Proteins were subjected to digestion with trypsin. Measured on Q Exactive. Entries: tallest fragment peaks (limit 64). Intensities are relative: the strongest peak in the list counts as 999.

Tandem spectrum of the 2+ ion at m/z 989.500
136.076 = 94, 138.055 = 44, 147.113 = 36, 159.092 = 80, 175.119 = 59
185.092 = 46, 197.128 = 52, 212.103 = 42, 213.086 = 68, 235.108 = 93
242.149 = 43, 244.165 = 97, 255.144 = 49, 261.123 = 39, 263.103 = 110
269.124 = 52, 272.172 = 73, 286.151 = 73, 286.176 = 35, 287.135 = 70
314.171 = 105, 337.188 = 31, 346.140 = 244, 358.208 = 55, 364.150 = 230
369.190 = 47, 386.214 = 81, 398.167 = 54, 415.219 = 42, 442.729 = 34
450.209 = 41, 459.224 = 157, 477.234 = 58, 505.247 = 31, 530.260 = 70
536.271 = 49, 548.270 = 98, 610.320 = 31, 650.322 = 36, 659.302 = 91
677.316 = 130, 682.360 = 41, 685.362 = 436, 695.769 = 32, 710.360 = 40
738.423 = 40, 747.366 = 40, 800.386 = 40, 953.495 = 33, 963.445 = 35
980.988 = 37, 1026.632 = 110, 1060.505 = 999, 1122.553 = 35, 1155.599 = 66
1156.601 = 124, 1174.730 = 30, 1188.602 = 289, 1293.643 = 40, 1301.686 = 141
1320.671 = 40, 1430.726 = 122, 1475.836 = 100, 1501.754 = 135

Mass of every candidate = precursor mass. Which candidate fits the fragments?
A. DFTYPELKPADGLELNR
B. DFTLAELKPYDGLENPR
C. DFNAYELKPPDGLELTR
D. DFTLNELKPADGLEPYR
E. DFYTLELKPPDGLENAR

DFTLAELKPYDGLENPR, option B.

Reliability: high
Fragment assignments:
1060.51	y9
685.36	y6
1188.60	y10
346.14	b3-H2O
364.15	b3
459.22	b4-H2O
1301.69	y11
1501.75	y13
677.32	b6
1430.73	y12
263.10	b2
314.17	int. LAE
548.27	b5
136.08	imm. Y
235.11	a2
659.30	b6-H2O
386.21	y3
272.17	y2
530.26	b5-H2O
175.12	y1
477.23	b4
255.14	y2-NH3
369.19	y3-NH3
415.22	int. TLAE
212.10	int. NP
1293.64	b11
800.39	y7
261.12	int. PY
980.99	precursor-NH3++
963.45	y8
286.18	int. TLA